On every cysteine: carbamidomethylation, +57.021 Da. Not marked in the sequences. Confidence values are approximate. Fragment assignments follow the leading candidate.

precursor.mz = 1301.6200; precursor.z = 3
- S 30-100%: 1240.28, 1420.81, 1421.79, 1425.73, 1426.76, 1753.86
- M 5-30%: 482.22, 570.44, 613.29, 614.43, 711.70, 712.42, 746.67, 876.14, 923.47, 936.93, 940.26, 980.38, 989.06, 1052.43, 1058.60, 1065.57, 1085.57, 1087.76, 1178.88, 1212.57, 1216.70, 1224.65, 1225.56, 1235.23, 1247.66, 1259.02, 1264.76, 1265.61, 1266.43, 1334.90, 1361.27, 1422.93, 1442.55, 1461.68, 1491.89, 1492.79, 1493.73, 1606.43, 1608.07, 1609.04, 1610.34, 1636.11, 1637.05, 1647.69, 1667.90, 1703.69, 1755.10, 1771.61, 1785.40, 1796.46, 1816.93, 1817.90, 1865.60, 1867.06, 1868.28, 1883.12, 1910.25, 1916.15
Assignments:
482.22 → y3 +FCR
923.47 → y7
1052.43 → y8 +E
1224.65 → y10 +TA
1420.81 → y12 +PV
1491.89 → y13 +A
746.67 → y13^2
1753.86 → y15 +FD
1867.06 → y16 +L
1235.23 → y32^3
1259.02 → y33^3 +A
1065.57 → b10
1178.88 → b11 +L
1425.73 → b13 +SC
1636.11 → b15 +PL
1667.90 → b30^2
1225.56 → y10 isotope
1421.79 → y12 isotope
1426.76 → b13 isotope
1492.79 → y13 isotope
Top candidate: (+42.01)-SAAPGLLRQELSCPLCLQLFDAPVTAECGHSFCR - very likely, 90%
Modified residues: acetylation on the N-terminus
Chemical formula: C167H264N48O52S4
Theoretical neutral mass: 3901.8372 Da
Precursor mass error: +0.2 ppm
Explained intensity: 42%
Bond coverage: 15 of 33
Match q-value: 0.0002
Taxon: Mus musculus
Order taken from the database: A3-E10, S12-C13, P14-L15, C16-Q18, F20-D21, P23-V24, T25-A26, C28-H30, F32-R34

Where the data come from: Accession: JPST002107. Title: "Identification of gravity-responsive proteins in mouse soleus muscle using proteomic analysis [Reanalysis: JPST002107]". Sample organism: Mus musculus. Proteolysis was carried out with trypsin. MS instrument: LTQ Orbitrap Elite. Low-resolution MS/MS; allow 0.5 m/z on fragment masses.